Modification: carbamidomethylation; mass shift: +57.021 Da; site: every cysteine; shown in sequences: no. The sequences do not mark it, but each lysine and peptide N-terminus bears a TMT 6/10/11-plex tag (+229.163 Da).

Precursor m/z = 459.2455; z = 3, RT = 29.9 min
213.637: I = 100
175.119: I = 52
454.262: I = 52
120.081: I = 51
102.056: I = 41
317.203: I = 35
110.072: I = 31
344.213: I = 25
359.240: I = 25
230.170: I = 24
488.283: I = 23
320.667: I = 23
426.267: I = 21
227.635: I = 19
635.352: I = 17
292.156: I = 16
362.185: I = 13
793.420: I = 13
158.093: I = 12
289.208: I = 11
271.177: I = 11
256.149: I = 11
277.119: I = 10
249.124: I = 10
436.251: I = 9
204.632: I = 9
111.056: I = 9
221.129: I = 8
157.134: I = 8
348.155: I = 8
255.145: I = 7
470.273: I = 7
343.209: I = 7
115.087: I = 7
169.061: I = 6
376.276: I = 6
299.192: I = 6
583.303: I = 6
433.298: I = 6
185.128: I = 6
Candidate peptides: {"SHEGTFEAIR": 0.99}
Mods: only the fixed ones | Molecular formula: C57[13C]4H95N16[15N]O19 | Matched intensity: 74% | Bond coverage: 8 of 9 | Protein: Collagen alpha-2(VI) chain (Col6a2, Q02788) | Position in protein: 681-690 | Observed mass: 1374.715 Da | Peptide ends: one end was not made by the enzyme
Annotation: 102.056 [imm(E)], 110.072 [imm(H)], 120.081 [imm(F)], 157.134 [internal AI-CO], 158.093 [y1-NH3], 175.119 [y1], 185.128 [internal AI], 221.129 [internal TF-CO], 227.635 [b2++], 230.170 [tag ion], 249.124 [internal TF], 271.177 [y2-NH3], 277.119 [internal FE], 289.208 [a1], 292.156 [b3++], 317.203 [b1], 320.667 [b4++], 348.155 [internal FEA], 359.240 [y3], 362.185 [b5-H2O++], 426.267 [a2], 436.251 [b2-H2O], 454.262 [b2], 470.273 [y4-H2O], 488.283 [y4], 583.303 [b3], 635.352 [y5], 793.420 [y7]

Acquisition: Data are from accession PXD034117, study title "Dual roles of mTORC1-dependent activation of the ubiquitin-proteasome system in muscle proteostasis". In terms of species, the sample is from Mus musculus. Conditions of this sample: material: skeletal muscle. Digestion protease: trypsin. The mass spectrometer was Q Exactive HF.